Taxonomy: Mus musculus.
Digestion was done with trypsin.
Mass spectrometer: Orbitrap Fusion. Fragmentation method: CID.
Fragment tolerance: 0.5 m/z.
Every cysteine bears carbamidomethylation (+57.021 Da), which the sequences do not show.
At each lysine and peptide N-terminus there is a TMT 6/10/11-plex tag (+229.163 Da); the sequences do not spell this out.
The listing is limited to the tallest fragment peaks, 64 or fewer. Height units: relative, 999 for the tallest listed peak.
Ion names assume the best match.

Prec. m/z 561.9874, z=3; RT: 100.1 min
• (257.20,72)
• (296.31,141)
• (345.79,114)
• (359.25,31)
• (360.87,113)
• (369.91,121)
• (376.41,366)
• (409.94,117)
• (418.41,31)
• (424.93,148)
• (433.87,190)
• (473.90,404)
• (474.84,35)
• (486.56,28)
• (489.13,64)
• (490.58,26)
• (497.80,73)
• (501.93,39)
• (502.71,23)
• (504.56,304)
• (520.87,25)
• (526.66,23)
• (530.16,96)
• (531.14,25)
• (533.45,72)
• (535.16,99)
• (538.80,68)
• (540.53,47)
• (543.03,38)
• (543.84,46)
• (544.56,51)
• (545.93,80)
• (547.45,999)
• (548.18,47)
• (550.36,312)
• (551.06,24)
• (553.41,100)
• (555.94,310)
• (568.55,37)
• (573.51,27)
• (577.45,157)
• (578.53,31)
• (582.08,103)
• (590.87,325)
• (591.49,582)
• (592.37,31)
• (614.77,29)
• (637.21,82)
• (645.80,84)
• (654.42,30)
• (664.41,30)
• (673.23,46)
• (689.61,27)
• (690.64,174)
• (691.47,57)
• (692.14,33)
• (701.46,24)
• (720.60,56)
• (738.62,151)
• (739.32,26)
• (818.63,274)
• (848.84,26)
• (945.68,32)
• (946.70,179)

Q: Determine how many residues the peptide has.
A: Peptide length = 10 residues.

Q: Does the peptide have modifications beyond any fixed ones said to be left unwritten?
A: None.

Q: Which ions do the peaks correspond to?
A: y1 +K (376.41); y2 +Q (504.56); y3 +S (591.49); y3^2+ (296.31); y4 +F (738.62); y4^2+ (369.91); y5^2+ +Q (433.87); b3 +EAF (577.45); b4 +L (690.64); b5 +Q (818.63); b5^2+ (409.94); b6 +Q (946.70); b6^2+ (473.90); b7^2+ +F (547.45); b8^2+ +S (590.87); y3-H2O (573.51); y4-H2O (720.60); y5-H2O^2+ (424.93); b8-H2O^2+ (582.08); b3 isotope (578.53); y3 isotope (592.37); b4 isotope (691.47)

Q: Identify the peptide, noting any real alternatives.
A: EAFLQQFSQK (prob. 0.99)

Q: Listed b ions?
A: b3, b4, b5, b6, b7 and b8.

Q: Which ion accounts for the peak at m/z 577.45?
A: Assignment for m/z 577.45: b3, i.e. the first 3 residues (EAF), charge 1+.